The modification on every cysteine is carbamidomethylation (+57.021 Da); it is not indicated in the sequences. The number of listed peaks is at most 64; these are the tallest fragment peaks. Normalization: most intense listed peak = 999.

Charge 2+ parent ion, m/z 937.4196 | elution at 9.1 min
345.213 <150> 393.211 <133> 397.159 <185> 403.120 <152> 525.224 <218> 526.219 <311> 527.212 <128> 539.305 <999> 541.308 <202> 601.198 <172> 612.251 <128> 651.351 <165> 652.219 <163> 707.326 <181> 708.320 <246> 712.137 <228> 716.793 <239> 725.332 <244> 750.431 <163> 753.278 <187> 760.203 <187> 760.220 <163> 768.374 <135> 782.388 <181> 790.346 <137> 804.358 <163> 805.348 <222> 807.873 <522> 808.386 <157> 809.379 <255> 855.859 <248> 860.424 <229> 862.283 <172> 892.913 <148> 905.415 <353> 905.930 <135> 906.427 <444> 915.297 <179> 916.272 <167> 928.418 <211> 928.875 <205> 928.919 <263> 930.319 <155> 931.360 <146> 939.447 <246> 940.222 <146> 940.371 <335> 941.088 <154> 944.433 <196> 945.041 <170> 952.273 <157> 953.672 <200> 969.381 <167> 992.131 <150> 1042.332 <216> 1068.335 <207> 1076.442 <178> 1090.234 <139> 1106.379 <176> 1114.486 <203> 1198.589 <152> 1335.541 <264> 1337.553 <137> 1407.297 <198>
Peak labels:
539.305  y5
807.873  y14++
1335.541  b11
928.919  precursor-NH3++
855.859  b15-NH3++
708.320  b6-NH3
725.332  b6
716.793  b12++
805.348  b14-NH3++
525.224  b4
928.418  precursor-H2O++
397.159  b3
707.326  b6-H2O
782.388  y7
345.213  y3
393.211  PPPT internal
612.251  b5
Interpretation: CVHQSLYM(ox)GNEPPPTK
Conf.: 99%
Other candidates: none
Formula: C80H124N22O26S2
Monoisotopic mass: 1872.8499 Da
Error: -13.4 ppm
Share of listed intensity explained: 34%
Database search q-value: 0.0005
Observed mass: 1872.825 Da
Order not shown by the fragments: C1-V2, Y7-G9, N10-E11, P14-K16

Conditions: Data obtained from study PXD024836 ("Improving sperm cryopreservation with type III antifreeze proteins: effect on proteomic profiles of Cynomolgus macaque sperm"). Sample conditions: organism: Macaca fascicularis; material: sperm. The enzyme used for digestion was trypsin. Acquisition was done on timsTOF Pro.